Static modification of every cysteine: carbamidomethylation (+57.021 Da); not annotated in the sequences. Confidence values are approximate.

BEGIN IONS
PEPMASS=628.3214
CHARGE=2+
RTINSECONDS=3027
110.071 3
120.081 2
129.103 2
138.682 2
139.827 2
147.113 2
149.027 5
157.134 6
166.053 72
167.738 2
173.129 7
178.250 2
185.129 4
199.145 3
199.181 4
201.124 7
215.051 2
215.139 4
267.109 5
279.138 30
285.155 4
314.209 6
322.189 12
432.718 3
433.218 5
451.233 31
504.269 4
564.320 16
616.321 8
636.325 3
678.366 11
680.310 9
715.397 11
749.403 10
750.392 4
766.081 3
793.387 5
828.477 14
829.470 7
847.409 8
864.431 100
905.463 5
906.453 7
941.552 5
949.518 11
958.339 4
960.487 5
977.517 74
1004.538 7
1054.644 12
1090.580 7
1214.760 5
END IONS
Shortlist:
1. LAHEINADLIM(ox) (confidence 0.99)
Formula: C54H90N14O18S; Calculated monoisotopic mass: 1254.6278 Da; Error: +0.3 ppm; Intensity explained: 72%; Backbone bonds with an ion: 9 of 10; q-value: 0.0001; From protein: Putative universal stress protein SAV1710 (SAV1710, Q99TF3); Measured neutral mass: 1254.628 Da; Specificity: one end was not made by the enzyme
Peak annotations:
ion	m/z
H immonium	110.071
a2	157.134
y1	166.053
b2	185.129
y2-CH4SO	215.139
int(HE)	267.109
y2	279.138
b3	322.189
b8++	432.718
b4-H2O	433.218
b4	451.233
b5	564.320
b6	678.366
b7	749.403
b8-NH3	847.409
b8	864.431
a9	949.518
b9-NH3	960.487
b9	977.517
b10	1090.580

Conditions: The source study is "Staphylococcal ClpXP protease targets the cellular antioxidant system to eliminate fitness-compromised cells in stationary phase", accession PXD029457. The origin of the sample is Staphylococcus aureus. Cleavage enzyme: trypsin. The data come from Orbitrap Fusion Lumos.